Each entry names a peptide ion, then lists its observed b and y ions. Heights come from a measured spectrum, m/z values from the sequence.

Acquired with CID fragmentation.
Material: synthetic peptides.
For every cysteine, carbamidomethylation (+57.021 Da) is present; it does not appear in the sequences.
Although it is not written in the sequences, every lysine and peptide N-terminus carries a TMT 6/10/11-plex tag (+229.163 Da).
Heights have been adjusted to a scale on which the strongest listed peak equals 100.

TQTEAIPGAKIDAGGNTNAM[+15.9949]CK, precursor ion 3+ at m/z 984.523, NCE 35
(376.276 1) (y1);
(689.367 1) (b4);
(728.432 2) (b10^2);
(760.404 3) (b5);
(784.974 2) (b11^2);
(842.488 19) (b12^2);
(873.488 6) (b6);
(878.006 2) (b13^2);
(906.517 2) (b14^2);
(927.484 2) (y13^2);
(935.028 4) (b15^2);
(963.003 100) (y14^2);
(969.469 3) (y6);
(970.541 1) (b7);
(1040.040 4) (y16^2);
(1132.101 2) (y18^2);
(1135.113 1) (b19^2);
(1196.622 1) (y19^2);
(1197.555 2) (y9);
(1247.146 1) (y20^2);
(1268.593 5) (y10);
(1812.027 1) (b14)

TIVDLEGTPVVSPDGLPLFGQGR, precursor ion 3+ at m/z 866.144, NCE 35
(282.648 1) (y5^2);
(331.218 1) (b1);
(360.199 1) (y3);
(387.716 3) (y7^2);
(417.220 14) (y4);
(444.302 2) (b2);
(472.769 2) (y9^2);
(530.283 9) (y10^2);
(543.370 7) (b3);
(564.289 12) (y5);
(578.809 22) (y11^2);
(658.397 8) (b4);
(671.859 16) (y13^2);
(721.394 34) (y14^2);
(771.481 23) (b5);
(774.426 100) (y7);
(820.444 8) (y16^2);
(848.954 25) (y17^2);
(887.510 5) (y8);
(900.524 19) (b6);
(913.476 8) (y18^2);
(944.531 9) (y9);
(957.545 8) (b7);
(970.018 1) (y19^2);
(1027.531 3) (y20^2);
(1058.593 80) (b8);
(1059.558 35) (y10);
(1077.066 2) (y21^2);
(1133.608 1) (y22^2);
(1155.646 2) (b9);
(1156.611 50) (y11);
(1243.643 45) (y12);
(1254.714 19) (b10);
(1342.711 6) (y13);
(1353.783 37) (b11);
(1440.815 14) (b12);
(1441.780 13) (y14);
(1538.833 5) (y15);
(1823.000 3) (b16)

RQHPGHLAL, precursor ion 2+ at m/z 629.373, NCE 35
(304.182 1) (y6^2);
(386.271 6) (b1);
(403.235 2) (b5^2);
(453.282 5) (y4);
(471.765 36) (b6^2);
(510.303 3) (y5);
(514.330 37) (b2);
(528.307 77) (b7^2);
(563.825 100) (b8^2);
(607.356 47) (y6);
(651.389 49) (b3);
(744.415 3) (y7);
(748.442 2) (b4);
(805.463 8) (b5);
(942.522 3) (b6)

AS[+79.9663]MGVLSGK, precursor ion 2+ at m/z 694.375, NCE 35
(301.207 22) (b1);
(376.276 13) (y1);
(433.297 45) (y2);
(468.206 18) (b2);
(520.329 69) (y3);
(599.246 18) (b3);
(633.413 95) (y4);
(656.268 20) (b4);
(732.482 21) (y5);
(755.336 57) (b5);
(789.503 72) (y6);
(868.420 39) (b6);
(920.544 100) (y7);
(955.452 3) (b7);
(1012.474 4) (b8);
(1087.542 5) (y8)

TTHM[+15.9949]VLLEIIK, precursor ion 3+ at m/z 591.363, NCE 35
(285.166 2) (b3^2);
(358.684 12) (b4^2);
(376.276 66) (y1);
(408.218 48) (b5^2);
(464.760 86) (b6^2);
(489.360 95) (y2);
(521.302 100) (b7^2);
(569.324 9) (b3);
(602.444 34) (y3);
(642.365 89) (b9^2);
(698.907 27) (b10^2);
(716.360 2) (b4);
(731.486 34) (y4);
(815.428 6) (b5);
(844.570 19) (y5);
(928.512 4) (b6);
(957.655 3) (y6)

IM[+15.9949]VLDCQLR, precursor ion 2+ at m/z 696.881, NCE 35
(343.254 9) (b1);
(576.292 100) (y4);
(817.469 55) (b5);
(1050.507 9) (y8)

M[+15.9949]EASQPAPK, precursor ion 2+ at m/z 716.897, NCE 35
(376.276 12) (y1);
(377.206 7) (b1);
(473.328 96) (y2);
(506.248 10) (b2);
(544.366 6) (y3);
(577.285 9) (b3);
(641.418 100) (y4);
(664.317 10) (b4);
(769.477 3) (y5);
(792.376 44) (b5);
(856.509 15) (y6);
(889.429 2) (b6);
(927.546 17) (y7);
(960.466 31) (b7);
(1056.589 7) (y8);
(1057.519 4) (b8)

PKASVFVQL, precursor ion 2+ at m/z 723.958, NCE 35
(260.160 1) (y2);
(421.779 5) (b4^2);
(471.313 14) (b5^2);
(544.847 29) (b6^2);
(594.381 38) (b7^2);
(658.411 100) (b8^2);
(684.481 2) (b2);
(692.398 2) (y6);
(755.518 1) (b3);
(842.550 2) (b4);
(941.618 6) (b5);
(1088.687 7) (b6);
(1187.755 12) (b7)

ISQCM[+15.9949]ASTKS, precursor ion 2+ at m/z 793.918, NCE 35
(343.254 25) (b1);
(718.376 25) (b4);
(741.396 100) (b9^2);
(1244.581 25) (y9)